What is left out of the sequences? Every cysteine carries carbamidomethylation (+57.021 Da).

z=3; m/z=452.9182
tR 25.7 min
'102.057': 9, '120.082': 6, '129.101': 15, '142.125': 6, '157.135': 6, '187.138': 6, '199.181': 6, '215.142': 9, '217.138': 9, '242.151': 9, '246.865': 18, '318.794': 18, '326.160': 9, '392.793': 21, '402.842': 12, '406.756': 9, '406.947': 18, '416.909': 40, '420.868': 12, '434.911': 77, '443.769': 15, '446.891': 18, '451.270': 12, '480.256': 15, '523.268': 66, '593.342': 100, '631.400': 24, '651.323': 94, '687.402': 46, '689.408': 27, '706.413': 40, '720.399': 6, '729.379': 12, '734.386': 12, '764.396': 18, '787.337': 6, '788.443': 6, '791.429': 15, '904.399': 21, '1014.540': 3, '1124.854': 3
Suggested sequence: HIASALLQGQYR
ID confidence: 0.90
Formula: C60H97N19O17 | Share of listed intensity explained: 39% | Cleavages seen: 4 of 11 | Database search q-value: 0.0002 | Neutral mass: 1355.733 Da | Order not fixed by the main ion series: H1-A5, G9-R12
Assignments: y5^2 = 326.16, b5 = 480.26, y4 = 523.27, b6 = 593.34, y5 = 651.32, b7 = 706.41, y6 = 764.40

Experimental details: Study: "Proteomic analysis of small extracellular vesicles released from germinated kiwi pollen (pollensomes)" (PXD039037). This sample is of Actinidia chinensis origin. The sample: material: extracellular vesicles from pollen; treatment: germinated pollen; medium: germination medium (10% sucrose, boric acid, calcium nitrate). Digestion enzyme: trypsin. Acquisition was done on TripleTOF 6600.